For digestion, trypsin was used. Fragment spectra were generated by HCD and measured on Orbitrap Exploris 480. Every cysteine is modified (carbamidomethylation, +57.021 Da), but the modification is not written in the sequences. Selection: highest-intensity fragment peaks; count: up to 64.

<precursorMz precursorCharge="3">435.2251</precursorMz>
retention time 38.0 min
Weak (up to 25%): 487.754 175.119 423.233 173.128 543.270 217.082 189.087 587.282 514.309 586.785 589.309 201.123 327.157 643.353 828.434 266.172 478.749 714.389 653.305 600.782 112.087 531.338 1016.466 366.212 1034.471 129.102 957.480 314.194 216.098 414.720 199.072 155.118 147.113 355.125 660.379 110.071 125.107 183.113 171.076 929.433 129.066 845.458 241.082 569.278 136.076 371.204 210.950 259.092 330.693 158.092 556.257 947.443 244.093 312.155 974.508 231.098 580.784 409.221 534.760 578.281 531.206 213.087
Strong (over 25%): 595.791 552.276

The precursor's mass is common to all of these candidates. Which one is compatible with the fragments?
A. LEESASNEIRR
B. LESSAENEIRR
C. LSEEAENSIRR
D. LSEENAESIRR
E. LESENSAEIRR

Best fit: D

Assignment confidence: almost certain, 99%
Annotated peaks:
m/z 175.119: y1
m/z 531.338: y4
m/z 266.172: y4^2
m/z 660.379: y5
m/z 330.693: y5^2
m/z 366.212: y6^2
m/z 845.458: y7
m/z 423.233: y7^2
m/z 974.508: y8
m/z 487.754: y8^2
m/z 552.276: y9^2
m/z 595.791: y10^2
m/z 201.123: b2
m/z 158.092: y1-NH3
m/z 314.194: y2-NH3
m/z 514.309: y4-NH3
m/z 643.353: y5-NH3
m/z 714.389: y6-NH3
m/z 828.434: y7-NH3
m/z 414.720: y7-NH3^2
m/z 957.480: y8-NH3
m/z 478.749: y8-H2O^2
m/z 543.270: y9-H2O^2
m/z 586.785: y10-H2O^2
m/z 587.282: y10-NH3^2
m/z 183.113: b2-H2O
m/z 312.155: b3-H2O
m/z 173.128: a2
m/z 189.087: int SE-CO
m/z 199.072: int SE-H2O
m/z 216.098: int EN-CO
m/z 217.082: int SE
m/z 231.098: int EE-CO
m/z 241.082: int EE-H2O
m/z 244.093: int EN
m/z 259.092: int EE
m/z 112.087: R-NH3 immonium